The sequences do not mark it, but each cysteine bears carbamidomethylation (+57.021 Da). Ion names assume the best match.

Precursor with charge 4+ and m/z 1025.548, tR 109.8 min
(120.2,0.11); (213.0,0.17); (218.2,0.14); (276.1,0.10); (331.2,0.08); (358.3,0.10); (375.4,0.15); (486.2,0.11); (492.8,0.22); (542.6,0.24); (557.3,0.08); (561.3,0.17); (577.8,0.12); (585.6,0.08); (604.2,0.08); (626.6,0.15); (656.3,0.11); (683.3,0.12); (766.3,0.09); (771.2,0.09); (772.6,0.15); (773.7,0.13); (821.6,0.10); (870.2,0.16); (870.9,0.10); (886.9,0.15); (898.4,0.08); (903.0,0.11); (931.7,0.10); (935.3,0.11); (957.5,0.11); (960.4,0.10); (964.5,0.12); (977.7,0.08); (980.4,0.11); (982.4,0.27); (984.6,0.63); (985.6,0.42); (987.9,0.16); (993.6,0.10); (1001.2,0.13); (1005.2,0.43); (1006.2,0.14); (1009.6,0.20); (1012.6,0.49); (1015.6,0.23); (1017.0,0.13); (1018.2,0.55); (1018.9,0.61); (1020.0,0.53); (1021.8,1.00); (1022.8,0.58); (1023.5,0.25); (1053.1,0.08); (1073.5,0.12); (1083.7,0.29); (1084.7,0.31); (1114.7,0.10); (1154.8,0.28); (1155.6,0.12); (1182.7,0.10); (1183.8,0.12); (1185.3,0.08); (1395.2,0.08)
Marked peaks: [(218.2, "y2"), (772.6, "y7"), (984.6, "y9"), (492.8, "y9++"), (1182.7, "y11"), (1154.8, "b11"), (577.8, "b11++"), (626.6, "b12++"), (870.2, "b16++"), (1073.5, "b20++"), (1395.2, "b26++"), (821.6, "b8-H2O"), (542.6, "b10++ or y10++"), (1083.7, "y10 or b10"), (120.2, "imm F"), (985.6, "y9 M+1"), (1155.6, "b11 M+1")]
Likeliest peptide: VIVAVNKDEDAPIFQVADYGLVGDLFQVVPDLQAEIAK [90%]
Modifications: none; Molecular formula: C188H296N44O58; Cleavages seen: 9 of 37; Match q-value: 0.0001

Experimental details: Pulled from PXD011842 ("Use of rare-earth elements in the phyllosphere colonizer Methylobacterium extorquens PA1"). The sample analysed here came from Methylorubrum extorquens PA1. Experimental condition: strain: PA1; material: bacterial cells; setting: in planta (Arabidopsis thaliana phyllosphere). The sample was digested using trypsin. Instrument used: Orbitrap Fusion. Fragmentation used: HCD. The fragment scans are low resolution (about ±0.5 m/z).